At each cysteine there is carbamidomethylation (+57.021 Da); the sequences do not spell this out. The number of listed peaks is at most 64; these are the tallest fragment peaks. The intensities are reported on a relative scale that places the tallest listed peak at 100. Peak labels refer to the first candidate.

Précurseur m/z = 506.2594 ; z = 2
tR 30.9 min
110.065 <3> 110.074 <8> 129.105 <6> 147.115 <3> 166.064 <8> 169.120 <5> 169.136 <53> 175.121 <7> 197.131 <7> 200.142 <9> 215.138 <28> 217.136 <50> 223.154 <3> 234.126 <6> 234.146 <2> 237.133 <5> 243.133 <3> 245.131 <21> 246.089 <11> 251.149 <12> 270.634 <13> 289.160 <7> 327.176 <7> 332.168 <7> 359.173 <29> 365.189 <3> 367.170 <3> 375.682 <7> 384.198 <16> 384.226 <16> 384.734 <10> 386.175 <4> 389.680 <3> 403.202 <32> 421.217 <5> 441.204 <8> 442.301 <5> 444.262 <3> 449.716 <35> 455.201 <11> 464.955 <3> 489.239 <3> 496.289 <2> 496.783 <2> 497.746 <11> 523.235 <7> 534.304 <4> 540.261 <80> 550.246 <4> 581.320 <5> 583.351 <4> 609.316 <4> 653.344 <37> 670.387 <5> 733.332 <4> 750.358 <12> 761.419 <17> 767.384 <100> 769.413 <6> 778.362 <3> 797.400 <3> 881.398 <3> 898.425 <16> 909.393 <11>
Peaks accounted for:
ion	m/z
y2	289.16
y3	403.20
y4	540.26
y4 2+	270.63
y5	653.34
y5 2+	327.18
y6	767.38
y6 2+	384.20
y7	898.43
y7 2+	449.72
b2	245.13
b3	359.17
b5	609.32
y3-NH3	386.18
y4-NH3	523.24
y6-NH3	750.36
y6-NH3 2+	375.68
y7-NH3	881.40
y7-NH3 2+	441.20
a2	217.14
a5	581.32
precursor-NH3 2+	497.75
int(LH-CO)	223.15
int(MN)	246.09
int(LH)	251.15
int(NLH)	365.19
Interpretation: LMNLHNNR, probability 99%
Elemental formula: C41H70N16O12S
Monoisotopic mass: 1010.5080 Da
Mass error: -3.7 ppm
Bonds covered: 6 of 7
Measured neutral mass: 1010.504 Da
Residues the ladder does not order: N7-R8

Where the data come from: Derived from Homo sapiens. MS/MS fragmentation: HCD.